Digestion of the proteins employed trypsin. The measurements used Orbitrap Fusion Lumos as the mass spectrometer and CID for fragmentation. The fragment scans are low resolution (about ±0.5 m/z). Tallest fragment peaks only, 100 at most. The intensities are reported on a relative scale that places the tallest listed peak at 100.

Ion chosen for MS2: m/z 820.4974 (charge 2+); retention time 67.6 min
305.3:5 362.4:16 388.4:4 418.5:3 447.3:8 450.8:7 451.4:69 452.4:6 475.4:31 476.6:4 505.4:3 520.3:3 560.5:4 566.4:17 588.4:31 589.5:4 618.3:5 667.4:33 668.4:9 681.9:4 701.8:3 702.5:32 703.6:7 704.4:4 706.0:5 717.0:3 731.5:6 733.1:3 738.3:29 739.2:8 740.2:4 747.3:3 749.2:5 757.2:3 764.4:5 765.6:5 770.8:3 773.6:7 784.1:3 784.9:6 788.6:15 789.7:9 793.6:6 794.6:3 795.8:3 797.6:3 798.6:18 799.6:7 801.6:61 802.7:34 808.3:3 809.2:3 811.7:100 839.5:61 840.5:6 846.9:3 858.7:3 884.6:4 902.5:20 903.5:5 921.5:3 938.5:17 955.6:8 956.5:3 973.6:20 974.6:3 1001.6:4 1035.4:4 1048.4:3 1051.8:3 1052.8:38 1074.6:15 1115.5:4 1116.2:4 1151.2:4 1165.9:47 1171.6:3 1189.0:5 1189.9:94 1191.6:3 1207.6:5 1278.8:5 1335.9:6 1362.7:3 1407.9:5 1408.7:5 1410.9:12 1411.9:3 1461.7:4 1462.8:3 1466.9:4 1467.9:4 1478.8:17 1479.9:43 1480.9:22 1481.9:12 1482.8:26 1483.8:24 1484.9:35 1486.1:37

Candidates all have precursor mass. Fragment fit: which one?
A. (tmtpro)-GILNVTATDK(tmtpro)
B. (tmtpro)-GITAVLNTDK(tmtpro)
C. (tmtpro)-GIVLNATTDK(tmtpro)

A = (tmtpro)-GILNVTATDK(tmtpro).

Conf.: 99%
Explained peaks:
- b1, 362.4
- a2, 447.3
- y1, 451.4
- y1 iso1, 452.4
- b2, 475.4
- a3, 560.5
- y2, 566.4
- b3, 588.4
- b3 iso1, 589.5
- y3, 667.4
- y3 iso1, 668.4
- b4, 702.5
- b4 iso1, 703.6
- y4, 738.3
- y4 iso1, 739.2
- b5, 801.6
- b5 iso1, 802.7
- precursor-H2O^2+, 811.7
- y5, 839.5
- y5 iso1, 840.5
- b6-H2O, 884.6
- b6, 902.5
- b6 iso1, 903.5
- y6-NH3, 921.5
- y6, 938.5
- b7-H2O, 955.6
- b7, 973.6
- b7 iso1, 974.6
- y7, 1052.8
- b8, 1074.6
- y8, 1165.9
- b9-H2O, 1171.6
- b9, 1189.9
- y9, 1278.8